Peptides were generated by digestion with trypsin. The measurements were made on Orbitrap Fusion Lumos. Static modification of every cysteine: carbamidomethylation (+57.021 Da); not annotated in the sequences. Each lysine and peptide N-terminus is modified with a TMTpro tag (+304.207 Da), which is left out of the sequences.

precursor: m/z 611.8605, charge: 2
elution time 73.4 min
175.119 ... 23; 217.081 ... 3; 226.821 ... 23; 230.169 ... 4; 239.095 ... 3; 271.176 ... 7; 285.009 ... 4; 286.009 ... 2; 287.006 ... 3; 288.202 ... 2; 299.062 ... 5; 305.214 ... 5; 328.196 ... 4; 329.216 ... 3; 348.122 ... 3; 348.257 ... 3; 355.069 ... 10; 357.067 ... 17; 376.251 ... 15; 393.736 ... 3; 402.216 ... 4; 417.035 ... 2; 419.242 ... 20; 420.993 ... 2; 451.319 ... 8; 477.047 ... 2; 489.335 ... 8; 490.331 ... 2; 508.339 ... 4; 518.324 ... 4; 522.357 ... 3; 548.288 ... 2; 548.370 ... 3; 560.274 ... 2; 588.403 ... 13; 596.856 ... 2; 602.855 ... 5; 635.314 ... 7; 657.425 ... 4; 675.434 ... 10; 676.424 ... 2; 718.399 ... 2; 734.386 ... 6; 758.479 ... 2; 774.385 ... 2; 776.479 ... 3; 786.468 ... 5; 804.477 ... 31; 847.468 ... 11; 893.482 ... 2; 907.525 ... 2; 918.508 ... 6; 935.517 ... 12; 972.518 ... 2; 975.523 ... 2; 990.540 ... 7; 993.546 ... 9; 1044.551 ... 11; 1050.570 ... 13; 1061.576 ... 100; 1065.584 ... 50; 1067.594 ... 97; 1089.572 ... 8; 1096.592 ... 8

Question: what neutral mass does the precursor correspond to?
Using (m/z − 1.00728) × 2, the mass is 1221.706 Da.

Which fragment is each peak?
175.119 (y1) | 271.176 (y2-NH3) | 288.202 (y2) | 305.214 (tag ion) | 348.122 (int(SEM)) | 348.257 (a1) | 376.251 (b1) | 402.216 (y3-NH3) | 419.242 (y3) | 489.335 (b2) | 548.288 (y4) | 588.403 (b3) | 602.855 (precursor-H2O 2+) | 635.314 (y5) | 657.425 (b4-H2O) | 675.434 (b4) | 734.386 (y6) | 776.479 (a5) | 786.468 (b5-H2O) | 804.477 (b5) | 847.468 (y7) | 907.525 (a6) | 935.517 (b6)

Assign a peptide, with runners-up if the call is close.
ALVSEMLR
Chance of being right: 0.99
Also possible: none

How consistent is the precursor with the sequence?
Referenced to the computed m/z of 611.8611, the error is -0.9 ppm.

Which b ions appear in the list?
b1, b2, b3, b4, b5 and b6.

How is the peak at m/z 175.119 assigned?
The peak at m/z 175.119 is assigned to y1, which represents the last residue (R), charge 1+.

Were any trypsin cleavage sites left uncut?
No.